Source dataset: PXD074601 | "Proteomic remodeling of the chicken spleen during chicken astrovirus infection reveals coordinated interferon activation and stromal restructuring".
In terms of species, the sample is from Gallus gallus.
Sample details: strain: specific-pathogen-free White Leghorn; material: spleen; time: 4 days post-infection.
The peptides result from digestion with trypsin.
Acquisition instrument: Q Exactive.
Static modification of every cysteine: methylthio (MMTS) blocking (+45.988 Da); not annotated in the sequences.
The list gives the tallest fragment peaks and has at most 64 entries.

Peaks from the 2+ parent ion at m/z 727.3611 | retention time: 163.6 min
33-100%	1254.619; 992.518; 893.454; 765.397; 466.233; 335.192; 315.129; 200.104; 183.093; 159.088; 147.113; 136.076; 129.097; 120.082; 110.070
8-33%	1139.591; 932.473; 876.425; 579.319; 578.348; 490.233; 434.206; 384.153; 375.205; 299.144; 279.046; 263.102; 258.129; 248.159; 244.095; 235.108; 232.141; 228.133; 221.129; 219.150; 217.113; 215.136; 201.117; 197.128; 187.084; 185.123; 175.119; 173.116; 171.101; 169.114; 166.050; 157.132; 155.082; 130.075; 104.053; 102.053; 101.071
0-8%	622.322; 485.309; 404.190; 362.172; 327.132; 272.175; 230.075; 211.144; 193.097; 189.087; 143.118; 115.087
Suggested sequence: AQDFVQWLMSTK
Posterior probability: 0.99
Other possibilities: none found
Modifications: none
Molecular formula: C66H100N16O19S
Explained intensity: 51%
Backbone bonds with an ion: 10 of 11
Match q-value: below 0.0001
From protein: Pro-glucagon (GCG, P68259)
Position in protein: 73-84
Species: Gallus gallus
Measured neutral mass: 1452.708 Da
Peak annotations:
  120.082 imm. F
  200.104 b2
  315.129 b3
  1254.619 y10
  893.454 y7
  765.397 y6
  466.233 y4
  335.192 y3
  147.113 y1
  992.518 y8
  579.319 y5
  101.071 imm. Q
  248.159 y2
  876.425 y7-NH3
  244.095 internal-QD
  263.102 internal-DF
  1139.591 y9
  228.133 internal-VQ
  490.233 internal-QDFV
  104.053 imm. M
  235.108 internal-DF-CO
  375.205 internal-FVQ
  362.172 internal-DFV
  189.087 internal-ST